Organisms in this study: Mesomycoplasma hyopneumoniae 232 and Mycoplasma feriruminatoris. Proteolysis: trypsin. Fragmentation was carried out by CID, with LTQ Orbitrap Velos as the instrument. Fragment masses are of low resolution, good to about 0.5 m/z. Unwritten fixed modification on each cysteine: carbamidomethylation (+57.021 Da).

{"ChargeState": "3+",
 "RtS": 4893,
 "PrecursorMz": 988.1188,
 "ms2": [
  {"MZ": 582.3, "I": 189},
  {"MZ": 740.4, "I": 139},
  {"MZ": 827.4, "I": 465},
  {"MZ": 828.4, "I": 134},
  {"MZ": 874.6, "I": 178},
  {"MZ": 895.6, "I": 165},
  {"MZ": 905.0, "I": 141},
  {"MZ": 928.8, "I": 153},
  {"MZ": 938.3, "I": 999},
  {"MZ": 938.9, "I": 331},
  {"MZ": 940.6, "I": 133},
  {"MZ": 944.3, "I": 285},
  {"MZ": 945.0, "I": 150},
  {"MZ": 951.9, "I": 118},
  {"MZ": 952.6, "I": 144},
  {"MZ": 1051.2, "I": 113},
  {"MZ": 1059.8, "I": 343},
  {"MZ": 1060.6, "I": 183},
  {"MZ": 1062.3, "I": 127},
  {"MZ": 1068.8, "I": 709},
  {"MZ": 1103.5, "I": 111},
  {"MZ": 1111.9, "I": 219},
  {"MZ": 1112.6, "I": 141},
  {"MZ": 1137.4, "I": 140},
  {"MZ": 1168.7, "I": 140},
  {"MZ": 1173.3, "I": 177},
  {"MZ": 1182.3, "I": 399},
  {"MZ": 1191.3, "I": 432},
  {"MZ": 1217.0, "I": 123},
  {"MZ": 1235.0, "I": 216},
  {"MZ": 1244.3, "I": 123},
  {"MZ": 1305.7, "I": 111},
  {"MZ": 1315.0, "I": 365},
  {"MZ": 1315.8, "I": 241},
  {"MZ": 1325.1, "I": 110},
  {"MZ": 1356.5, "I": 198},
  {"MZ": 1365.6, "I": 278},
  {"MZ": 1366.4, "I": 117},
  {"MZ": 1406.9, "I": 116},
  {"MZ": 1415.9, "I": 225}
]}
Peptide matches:
#1 TIVYNVNCDTITEDDRILSSASCTTN, probability 90%
Modified residues: only the fixed ones | Calculated mass: 2961.3332 Da | Mass error: +0.5 ppm | Explained intensity: 48% | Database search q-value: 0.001 | Precursor neutral mass: 2961.335 Da
Marked peaks:
b18^2	1068.8
y8	827.4
b21^2	1191.3
b21-18^2	1182.3
b23^2	1315.0
b18-18^2	1059.8
b24^2 or y24-18^2	1365.6
b25^2	1415.9
b19^2	1111.9
y5	582.3
y20^2	1137.4
y7	740.4
y8+i	828.4
y9	940.6
b23-18^2	1305.7
y23^2	1325.1